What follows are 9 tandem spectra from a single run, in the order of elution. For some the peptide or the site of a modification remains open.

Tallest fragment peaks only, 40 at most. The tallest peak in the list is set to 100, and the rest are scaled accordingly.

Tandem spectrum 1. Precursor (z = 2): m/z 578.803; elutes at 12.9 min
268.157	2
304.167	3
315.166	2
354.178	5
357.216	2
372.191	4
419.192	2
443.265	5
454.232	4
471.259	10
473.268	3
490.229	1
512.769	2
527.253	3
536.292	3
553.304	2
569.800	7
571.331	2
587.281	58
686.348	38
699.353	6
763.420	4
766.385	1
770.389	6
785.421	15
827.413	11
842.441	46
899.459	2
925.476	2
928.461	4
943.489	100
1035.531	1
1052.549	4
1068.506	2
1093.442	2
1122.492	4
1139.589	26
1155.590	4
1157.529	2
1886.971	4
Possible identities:
#1 NVTGVVPADER | 99%
Backbone bonds with an ion: 8 of 10
Peaks accounted for: y9 (943.489); y5 (587.281); y8 (842.441); y6 (686.348); y7 (785.421); b5 (471.259); prec-H2O 2+ (569.800); b4-H2O (354.178); a5 (443.265); b4 (372.191); b5-NH3 (454.232); y2 (304.167); b3 (315.166); b6-NH3 (553.304); internal-VTGV (357.216); y3 (419.192); y9-H2O (925.476); y4 (490.229)

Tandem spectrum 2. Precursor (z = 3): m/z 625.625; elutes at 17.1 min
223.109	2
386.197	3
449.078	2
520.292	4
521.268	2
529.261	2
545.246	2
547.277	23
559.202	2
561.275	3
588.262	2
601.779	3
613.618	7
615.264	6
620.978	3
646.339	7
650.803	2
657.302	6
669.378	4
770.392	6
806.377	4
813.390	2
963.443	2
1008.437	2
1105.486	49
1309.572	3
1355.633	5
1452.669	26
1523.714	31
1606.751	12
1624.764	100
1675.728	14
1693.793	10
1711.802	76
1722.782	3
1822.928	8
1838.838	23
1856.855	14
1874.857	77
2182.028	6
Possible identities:
#1 YSTAPHIPDSC(+57.02)VPDSTK | 99%
Backbone bonds with an ion: 11 of 16
Peaks accounted for: y15 (1624.764); prec (1874.857); y16 (1711.802); y10 (1105.486); y14 (1523.714); y13 (1452.669); y5 (547.277); y15-H2O (1606.751); y16-H2O (1693.793); y6 (646.339); b7 (770.392); b6 (657.302); b11 2+ (615.264); y12 (1355.633); y7 (806.377); a2 (223.109); y5-H2O (529.261); y9 (1008.437)

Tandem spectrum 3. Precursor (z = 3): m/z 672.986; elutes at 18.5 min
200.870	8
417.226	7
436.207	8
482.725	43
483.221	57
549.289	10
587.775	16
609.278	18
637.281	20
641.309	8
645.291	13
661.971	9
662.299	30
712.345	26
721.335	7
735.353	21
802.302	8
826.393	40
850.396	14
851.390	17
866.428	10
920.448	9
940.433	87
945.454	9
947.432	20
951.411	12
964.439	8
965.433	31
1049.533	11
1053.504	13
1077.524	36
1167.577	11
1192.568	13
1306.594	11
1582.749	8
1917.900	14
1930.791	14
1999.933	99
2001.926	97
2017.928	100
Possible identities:
#1 HHQAYVNNINNYISSDK | 90%
Backbone bonds with an ion: 9 of 16
Peaks accounted for: y8 (940.433); b8 2+ (482.725); y7 (826.393); b9 (1077.524); y6 (712.345); b5 (637.281); b10-NH3 2+ (587.775); b7 (850.396); y9 (1053.504); a9 (1049.533); y10 (1167.577); y5 (549.289); y4 (436.207); y11 2+ (641.309); b8 (964.439)

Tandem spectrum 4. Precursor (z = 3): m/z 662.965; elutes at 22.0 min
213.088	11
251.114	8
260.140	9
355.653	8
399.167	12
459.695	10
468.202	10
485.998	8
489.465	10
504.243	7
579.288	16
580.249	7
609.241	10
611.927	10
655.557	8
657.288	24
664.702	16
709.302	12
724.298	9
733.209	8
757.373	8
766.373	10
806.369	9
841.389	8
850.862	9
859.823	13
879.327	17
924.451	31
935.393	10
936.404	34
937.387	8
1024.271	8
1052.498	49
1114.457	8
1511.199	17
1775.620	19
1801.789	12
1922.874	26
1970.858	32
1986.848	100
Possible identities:
#1 WTEWHALQPEEGM(+15.99)SNR | 90%
Backbone bonds with an ion: 5 of 15
Peaks accounted for: b8 (1052.498); b7 (924.451); prec-NH3 3+ (657.288); b3-H2O (399.167); y6 (709.302); y8-NH3 2+ (459.695); y8 (935.393); y8 2+ (468.202); a2 (260.140); b13 2+ (806.369); y14-H2O 2+ (841.389); y5 (580.249)

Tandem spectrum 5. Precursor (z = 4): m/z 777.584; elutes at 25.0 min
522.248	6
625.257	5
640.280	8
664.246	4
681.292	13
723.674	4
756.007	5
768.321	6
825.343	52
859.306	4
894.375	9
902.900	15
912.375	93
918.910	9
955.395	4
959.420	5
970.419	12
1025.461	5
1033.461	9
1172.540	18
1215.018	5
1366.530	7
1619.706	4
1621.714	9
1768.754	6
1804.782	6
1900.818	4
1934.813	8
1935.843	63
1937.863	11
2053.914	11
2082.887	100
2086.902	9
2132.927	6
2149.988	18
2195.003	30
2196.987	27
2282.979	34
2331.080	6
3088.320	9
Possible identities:
#1 EHSGDVM(+15.99)SVSINPHNPSMFISGSC(+57.02)DSTAK | 85%
#2 anything else | 15%
Backbone bonds with an ion: 9 of 28
Peaks accounted for: b19 (2082.887); y9 (912.375); b18 (1935.843); y8 (825.343); b21 (2282.979); y20 (2149.988); y11 (1172.540); b17 2+ (902.900); y6 (681.292); b19-NH3 2+ (1033.461); y9-H2O (894.375); y7 (768.321); b17 (1804.782); y20-NH3 (2132.927); b18-H2O 2+ (959.420); b6 (625.257); y10 (1025.461)

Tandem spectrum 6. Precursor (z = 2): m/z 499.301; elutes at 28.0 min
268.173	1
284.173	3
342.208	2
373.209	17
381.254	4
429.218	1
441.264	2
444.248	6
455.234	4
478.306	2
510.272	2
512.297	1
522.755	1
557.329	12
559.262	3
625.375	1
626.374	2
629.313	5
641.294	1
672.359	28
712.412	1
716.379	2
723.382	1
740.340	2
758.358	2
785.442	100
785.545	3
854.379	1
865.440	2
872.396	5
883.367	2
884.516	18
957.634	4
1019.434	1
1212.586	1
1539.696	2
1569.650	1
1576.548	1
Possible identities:
#1 LVLDLAPEK | 99%
Backbone bonds with an ion: 6 of 8
Peaks accounted for: y7 (785.442); y6 (672.359); y8 (884.516); y3 (373.209); y5 (557.329); y4 (444.248); b4 (441.264)

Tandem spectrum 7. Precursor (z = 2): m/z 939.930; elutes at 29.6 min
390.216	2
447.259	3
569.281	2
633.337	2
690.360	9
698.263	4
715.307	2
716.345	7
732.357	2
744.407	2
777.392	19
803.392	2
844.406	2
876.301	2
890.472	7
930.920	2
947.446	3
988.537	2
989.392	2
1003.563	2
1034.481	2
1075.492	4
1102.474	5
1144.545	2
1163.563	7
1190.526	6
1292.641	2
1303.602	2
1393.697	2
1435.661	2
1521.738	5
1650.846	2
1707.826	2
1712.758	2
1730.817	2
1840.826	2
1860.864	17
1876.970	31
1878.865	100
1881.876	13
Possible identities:
#1 DDTLMLDGAGSAEAVEER | 90%
Backbone bonds with an ion: 6 of 17
Peaks accounted for: y12 (1190.526); y11 (1075.492); y9 (947.446); y7 (803.392); y6 (732.357); prec-H2O 2+ (930.920); y13 (1303.602)

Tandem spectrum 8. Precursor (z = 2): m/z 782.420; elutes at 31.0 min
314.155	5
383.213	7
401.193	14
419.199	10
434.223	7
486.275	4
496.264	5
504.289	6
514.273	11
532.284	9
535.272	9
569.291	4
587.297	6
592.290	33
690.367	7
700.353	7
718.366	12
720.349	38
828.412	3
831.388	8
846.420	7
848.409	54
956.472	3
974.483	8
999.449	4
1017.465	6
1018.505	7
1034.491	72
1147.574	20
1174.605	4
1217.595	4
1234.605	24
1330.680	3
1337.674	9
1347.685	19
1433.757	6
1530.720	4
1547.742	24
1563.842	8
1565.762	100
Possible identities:
#1 ILYGVDSVGLDGEVK | 60%
#2 M(+15.99)LTDRVAAGSAQLSK | 10%
#3 anything else | 30%
More than one peptide fits the precursor and some of the fragments.
Peaks accounted for for the leading candidate: y13 (1337.674); y10 (1018.505); y7-NH3 (700.353); y12 (1174.605)
Probably mixed in: MSLSLWQQGTC(+57.02)VR, 2+, precursor 783.39. Ions: b4 (419.199); b5 (532.284); y5 (592.290); y6 (720.349); b7 (846.420); y7 (848.409); b8 (974.483); y9 (1147.574); y10 (1234.605); y11 (1347.685)

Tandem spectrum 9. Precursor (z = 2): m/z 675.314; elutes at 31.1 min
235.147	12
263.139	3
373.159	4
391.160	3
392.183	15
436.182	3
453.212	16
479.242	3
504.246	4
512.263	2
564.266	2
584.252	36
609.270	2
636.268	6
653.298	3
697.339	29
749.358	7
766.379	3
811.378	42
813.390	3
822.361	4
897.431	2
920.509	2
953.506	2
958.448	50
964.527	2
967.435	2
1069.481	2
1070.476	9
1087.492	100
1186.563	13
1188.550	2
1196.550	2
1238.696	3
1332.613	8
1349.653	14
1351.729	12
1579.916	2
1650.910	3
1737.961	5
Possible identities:
#1 YVEFNIMYDR | 99%
Backbone bonds with an ion: 7 of 9
Peaks accounted for: y8 (1087.492); y7 (958.448); y6 (811.378); y4 (584.252); y5 (697.339); y3 (453.212); b3 (392.183); y9 (1186.563); a2 (235.147); y8-NH3 (1070.476); b6-NH3 (749.358); b5-NH3 (636.268); internal-EFNI (504.246); b6 (766.379); b2 (263.139); internal-EFN (391.160); b5 (653.298); y3-NH3 (436.182); b7 (897.431); y8-H2O (1069.481)

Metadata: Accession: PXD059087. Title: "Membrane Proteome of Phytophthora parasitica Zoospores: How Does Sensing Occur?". Sample organism: Phytophthora nicotianae. The study asks which membrane proteins of Phytophthora parasitica zoospores could mediate environmental sensing, and whether they are polarized between flagella and cell body. Flagella and cell bodies were separated by vortexing, enriched for membrane proteins, gel-fractionated into bands and analysed by label-free LC-MS/MS in four biological replicates per fraction. The sample: material: zoospore flagella membrane fraction; time: zoospore stage; medium: V8 liquid medium, then 2% water agar for 7 days, zoospores released in water; extract: membrane-enriched (Mem-PER), SDS-PAGE gel band in-gel tryptic digest. The protease used was trypsin. Spectrometer: timsTOF Pro.